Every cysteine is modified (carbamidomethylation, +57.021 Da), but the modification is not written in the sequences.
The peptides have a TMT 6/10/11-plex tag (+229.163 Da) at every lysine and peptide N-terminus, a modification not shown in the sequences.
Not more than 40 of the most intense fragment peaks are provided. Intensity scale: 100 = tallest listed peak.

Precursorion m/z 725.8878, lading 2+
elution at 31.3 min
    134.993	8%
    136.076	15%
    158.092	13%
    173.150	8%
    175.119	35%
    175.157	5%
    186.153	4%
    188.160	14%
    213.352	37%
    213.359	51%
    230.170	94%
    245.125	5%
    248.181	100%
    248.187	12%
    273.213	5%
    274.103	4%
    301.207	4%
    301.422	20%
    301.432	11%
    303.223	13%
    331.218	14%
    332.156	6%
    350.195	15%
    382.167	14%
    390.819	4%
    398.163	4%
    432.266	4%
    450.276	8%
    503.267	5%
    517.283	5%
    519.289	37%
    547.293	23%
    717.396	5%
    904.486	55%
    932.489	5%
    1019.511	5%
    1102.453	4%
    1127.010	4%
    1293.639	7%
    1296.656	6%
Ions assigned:
  175.119 y1
  519.289 y5
  904.486 y9
  1019.511 y10
  331.218 b1
  432.266 b2
  547.293 b3
  717.396 b5
  932.489 b7
  158.092 y1-NH3
  245.125 y2-NH3
  332.156 y3-NH3
  303.223 a1
  274.103 int(TN(deam)G)
  230.170 intact tag
Top candidate: TTN(deam)GLTNGLSSR
Match probability: 0.99
Formula: C56[13C]4H104N17[15N]O23
Calculated mass: 1449.7626 Da
Explained intensity: 46%
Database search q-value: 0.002
Protein match: Pleckstrin homology domain-containing family A member 6 (Plekha6, Q7TQG1)
Species: Mus musculus
Observed mass: 1449.761 Da
Order taken from the database: G4-L5, T6-N7, G8-S11

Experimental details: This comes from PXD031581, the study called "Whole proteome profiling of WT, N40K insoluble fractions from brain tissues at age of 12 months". Organism of origin: Mus musculus. Conditions of this sample: run type: fraction series; material: hippocampus; time: 12 months of age; extract: RIPA-insoluble fraction (8 M urea, 2% SDS); tmt mix: wild type and N40K transgenic; fraction: 36. The digestion used trypsin. Fragmentation was carried out by HCD, with Q Exactive HF as the instrument.